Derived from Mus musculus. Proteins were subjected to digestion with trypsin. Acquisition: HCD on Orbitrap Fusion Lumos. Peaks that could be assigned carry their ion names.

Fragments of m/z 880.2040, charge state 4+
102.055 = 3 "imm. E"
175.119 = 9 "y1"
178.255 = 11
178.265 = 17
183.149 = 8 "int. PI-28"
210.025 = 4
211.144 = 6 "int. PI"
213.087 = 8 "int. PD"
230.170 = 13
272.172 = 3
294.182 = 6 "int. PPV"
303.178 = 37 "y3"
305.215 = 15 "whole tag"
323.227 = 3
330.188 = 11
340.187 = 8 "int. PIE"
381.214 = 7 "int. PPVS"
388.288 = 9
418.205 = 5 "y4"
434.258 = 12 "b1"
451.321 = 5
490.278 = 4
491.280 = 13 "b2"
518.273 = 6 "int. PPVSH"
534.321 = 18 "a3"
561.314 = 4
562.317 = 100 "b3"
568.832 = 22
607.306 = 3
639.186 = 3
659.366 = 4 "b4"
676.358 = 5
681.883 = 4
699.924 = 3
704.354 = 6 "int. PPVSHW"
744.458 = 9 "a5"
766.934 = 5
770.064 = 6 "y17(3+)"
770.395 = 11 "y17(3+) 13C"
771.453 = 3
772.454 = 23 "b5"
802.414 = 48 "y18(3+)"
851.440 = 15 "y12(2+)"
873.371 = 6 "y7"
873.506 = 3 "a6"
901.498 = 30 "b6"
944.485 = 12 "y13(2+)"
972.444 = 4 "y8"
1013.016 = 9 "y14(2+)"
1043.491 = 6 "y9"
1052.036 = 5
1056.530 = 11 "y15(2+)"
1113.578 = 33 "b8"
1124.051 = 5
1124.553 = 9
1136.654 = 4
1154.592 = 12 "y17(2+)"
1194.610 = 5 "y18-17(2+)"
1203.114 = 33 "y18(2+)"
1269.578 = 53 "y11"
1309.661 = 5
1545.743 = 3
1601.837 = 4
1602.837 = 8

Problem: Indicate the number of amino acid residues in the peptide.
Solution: 26 amino acid residues.

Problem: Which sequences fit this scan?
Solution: (tmtpro)-EGAPIEPDPPVSHWK(tmtpro)PEAVYYEDGAR, probability 0.99

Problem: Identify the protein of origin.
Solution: Isoform 2 of Serine/threonine-protein phosphatase PGAM5, mitochondrial (Pgam5, Q8BX10-2), residues 176 to 201.

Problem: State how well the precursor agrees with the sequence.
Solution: m/z (calc) = 880.2025; error = +1.7 ppm.